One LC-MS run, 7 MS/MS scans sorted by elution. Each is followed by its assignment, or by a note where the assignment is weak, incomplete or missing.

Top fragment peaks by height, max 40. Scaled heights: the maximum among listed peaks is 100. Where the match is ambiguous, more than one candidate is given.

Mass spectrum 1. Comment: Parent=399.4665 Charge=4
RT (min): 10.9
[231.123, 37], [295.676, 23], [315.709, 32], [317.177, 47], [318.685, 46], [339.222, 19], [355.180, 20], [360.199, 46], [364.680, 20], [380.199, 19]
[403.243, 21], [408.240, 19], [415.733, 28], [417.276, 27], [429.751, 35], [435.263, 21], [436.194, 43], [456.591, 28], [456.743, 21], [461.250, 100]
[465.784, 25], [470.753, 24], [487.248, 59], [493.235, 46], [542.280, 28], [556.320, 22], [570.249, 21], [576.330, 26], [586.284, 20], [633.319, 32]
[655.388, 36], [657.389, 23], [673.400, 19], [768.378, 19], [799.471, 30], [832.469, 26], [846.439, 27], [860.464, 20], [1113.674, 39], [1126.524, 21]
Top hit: (+42.01)-M(+15.99)NKHQKPVLTGQR
Estimated probability: 0.90
Mods: acetylation on the N-terminus and oxidation on M1
Elemental formula: C67H115N23O20S
Share of listed intensity explained: 21%
Bond coverage: 3 of 12
Precursor neutral mass: 1593.837 Da
Interpreted peaks: 360.199 is y3 +GQR | 461.250 is y4 +T | 231.123 is y4 2+ | 673.400 is y6 +VL | 556.320 is y5-H2O | 655.388 is y6-H2O

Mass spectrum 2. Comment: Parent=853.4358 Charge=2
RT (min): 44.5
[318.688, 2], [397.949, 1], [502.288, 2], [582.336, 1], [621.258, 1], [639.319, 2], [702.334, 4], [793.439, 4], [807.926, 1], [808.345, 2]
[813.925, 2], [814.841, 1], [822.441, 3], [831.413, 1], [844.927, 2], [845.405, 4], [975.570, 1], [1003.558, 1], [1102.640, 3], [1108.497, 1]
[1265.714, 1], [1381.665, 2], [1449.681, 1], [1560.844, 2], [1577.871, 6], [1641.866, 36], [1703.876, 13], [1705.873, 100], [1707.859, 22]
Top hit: RTPVQPNPIVYM(+15.99)M(+15.99)K
Estimated probability: 0.90
Mods: oxidation on M12 and oxidation on M13
Elemental formula: C75H124N20O21S2
Share of listed intensity explained: 52%
Bond coverage: 5 of 13
Precursor neutral mass: 1704.857 Da
Interpreted peaks: 582.336 is b5 | 793.439 is b7 +PN | 1003.558 is b9 +PI | 502.288 is b9 2+ | 1102.640 is b10 +V | 1265.714 is b11 +Y | 639.319 is y5-CH4SO | 975.570 is a9 | 844.927 is parent-NH3 2+ | 1705.873 is parent

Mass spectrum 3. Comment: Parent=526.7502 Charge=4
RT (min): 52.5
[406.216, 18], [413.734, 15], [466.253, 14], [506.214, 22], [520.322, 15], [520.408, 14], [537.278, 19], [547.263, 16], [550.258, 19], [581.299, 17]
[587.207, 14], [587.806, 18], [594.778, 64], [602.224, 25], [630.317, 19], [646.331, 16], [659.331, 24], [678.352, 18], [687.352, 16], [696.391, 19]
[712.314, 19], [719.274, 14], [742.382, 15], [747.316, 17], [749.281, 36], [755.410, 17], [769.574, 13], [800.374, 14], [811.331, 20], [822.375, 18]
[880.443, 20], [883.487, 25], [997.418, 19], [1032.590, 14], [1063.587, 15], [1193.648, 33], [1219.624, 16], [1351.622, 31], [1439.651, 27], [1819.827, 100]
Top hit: EHHTDEYEYDELIVRR
Estimated probability: 0.60
Precursor neutral mass: 2102.972 Da
Interpreted peaks: 1063.587 is y8 | 678.352 is y10 2+ +YE | 800.374 is y12 2+ +DE | 749.281 is b6 | 883.487 is y7-NH3 | 587.806 is y9-H2O 2+ | 1819.827 is y14-H2O | 602.224 is b5-H2O

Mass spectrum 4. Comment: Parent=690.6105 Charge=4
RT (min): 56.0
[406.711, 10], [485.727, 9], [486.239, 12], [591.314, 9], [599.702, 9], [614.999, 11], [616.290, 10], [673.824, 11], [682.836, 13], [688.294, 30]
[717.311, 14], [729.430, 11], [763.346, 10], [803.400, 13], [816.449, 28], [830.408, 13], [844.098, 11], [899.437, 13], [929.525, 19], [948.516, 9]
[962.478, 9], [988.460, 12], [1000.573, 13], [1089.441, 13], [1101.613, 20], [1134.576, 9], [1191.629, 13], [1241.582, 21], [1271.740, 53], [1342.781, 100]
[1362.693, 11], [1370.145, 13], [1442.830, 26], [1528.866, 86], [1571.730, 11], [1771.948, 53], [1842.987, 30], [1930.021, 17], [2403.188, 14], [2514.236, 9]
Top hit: TKPQDM(+15.99)ISAGGESVAGITAISGKPGDKK
Estimated probability: 0.90
Mods: oxidation on M6
Elemental formula: C116H199N33O42S
Share of listed intensity explained: 69%
Bond coverage: 13 of 27
Precursor neutral mass: 2758.413 Da
Interpreted peaks: 729.430 is y7 | 816.449 is y8 +S | 929.525 is y9 +I | 1000.573 is y10 +A | 1101.613 is y11 +T | 1271.740 is y13 +GI | 1342.781 is y14 +A | 1528.866 is y16 +SV | 1771.948 is y19 +GGE | 591.314 is y19 3+ | 1842.987 is y20 +A | 614.999 is y20 3+ | 1930.021 is y21 +S | 844.098 is y26 3+ | 717.311 is b6 | 830.408 is b7 +I | 988.460 is b9 +SA | 616.290 is b12 2+ +GGE | 899.437 is b8-H2O | 688.294 is int. PQDM(+15.99)IS

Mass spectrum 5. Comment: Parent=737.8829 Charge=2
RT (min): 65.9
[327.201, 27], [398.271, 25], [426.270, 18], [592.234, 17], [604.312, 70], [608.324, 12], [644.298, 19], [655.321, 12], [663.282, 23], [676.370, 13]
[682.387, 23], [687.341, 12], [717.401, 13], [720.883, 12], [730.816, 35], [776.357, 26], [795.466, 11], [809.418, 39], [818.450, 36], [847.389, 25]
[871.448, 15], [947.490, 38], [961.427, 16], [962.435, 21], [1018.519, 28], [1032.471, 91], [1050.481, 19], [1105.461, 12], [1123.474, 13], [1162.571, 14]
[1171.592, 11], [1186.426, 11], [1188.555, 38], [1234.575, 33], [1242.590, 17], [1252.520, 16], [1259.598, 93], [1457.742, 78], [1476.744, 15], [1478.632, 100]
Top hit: GLAAGSAETLPANFR
Estimated probability: 0.90
Mods: none
Elemental formula: C64H103N19O21
Share of listed intensity explained: 19%
Bond coverage: 6 of 14
Precursor neutral mass: 1473.751 Da
Interpreted peaks: 604.312 is y5 | 717.401 is y6 +L | 818.450 is y7 +T | 947.490 is y8 +E | 1018.519 is y9 +A | 1162.571 is y11 +GS | 871.448 is b10

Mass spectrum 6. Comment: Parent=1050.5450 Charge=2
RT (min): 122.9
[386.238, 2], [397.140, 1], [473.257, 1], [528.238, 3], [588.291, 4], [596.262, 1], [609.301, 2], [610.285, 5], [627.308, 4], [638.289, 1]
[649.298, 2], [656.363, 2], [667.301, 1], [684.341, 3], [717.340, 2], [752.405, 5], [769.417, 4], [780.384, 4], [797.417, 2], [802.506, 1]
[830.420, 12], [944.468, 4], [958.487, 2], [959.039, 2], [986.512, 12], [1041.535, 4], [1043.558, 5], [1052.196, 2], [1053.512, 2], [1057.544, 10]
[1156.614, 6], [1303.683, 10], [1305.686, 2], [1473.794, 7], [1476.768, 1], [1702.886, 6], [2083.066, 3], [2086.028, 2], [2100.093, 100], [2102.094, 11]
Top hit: LAGGNDVGIFVAGVLEDSPAAK
Estimated probability: 0.99
Mods: none
Elemental formula: C93H150N24O31
Share of listed intensity explained: 81%
Bond coverage: 11 of 21
Precursor neutral mass: 2099.075 Da
Interpreted peaks: 386.238 is y4 | 588.291 is y6 +DS | 717.340 is y7 +E | 830.420 is y8 +L | 986.512 is y10 +GV | 1057.544 is y11 +A | 1156.614 is y12 +V | 1303.683 is y13 +F | 1473.794 is y15 +GI | 958.487 is y20 2+ | 528.238 is b6 | 627.308 is b7 +V | 797.417 is b9 +GI | 944.468 is b10 +F | 1043.558 is b11 +V | 609.301 is b7-H2O | 610.285 is b7-NH3 | 667.301 is b8-NH3 | 780.384 is b9-NH3 | 769.417 is a9 | 1041.535 is parent-H2O 2+ | 2100.093 is parent

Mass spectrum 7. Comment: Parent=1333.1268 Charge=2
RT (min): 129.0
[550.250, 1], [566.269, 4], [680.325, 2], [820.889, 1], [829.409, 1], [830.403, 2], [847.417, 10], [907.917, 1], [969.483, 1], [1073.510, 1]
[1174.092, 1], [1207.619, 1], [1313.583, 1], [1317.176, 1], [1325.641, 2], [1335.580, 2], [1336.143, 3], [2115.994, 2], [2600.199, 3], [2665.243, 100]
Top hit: YSIGEPTVPSTLAEEFTYNPFM(+15.99)R
Estimated probability: 0.60
Precursor neutral mass: 2664.239 Da
Interpreted peaks: 566.269 is y4 | 680.325 is y5 +N | 2115.994 is y18 | 550.250 is b5 | 847.417 is b8 +PTV | 829.409 is b8-H2O | 2665.243 is parent

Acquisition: The specimen is from Homo sapiens. The study examines protein persulfidation and total proteome changes in esophageal epithelium across healthy squamous, reflux-exposed (GERD) and metaplastic (Barrett's esophagus) tissue from patients. Experimental models altering hydrogen sulfide levels are also used. Recorded for this sample: material: esophageal biopsy. Enzyme used for proteolysis: trypsin. The instrument in this experiment was timsTOF Pro 2.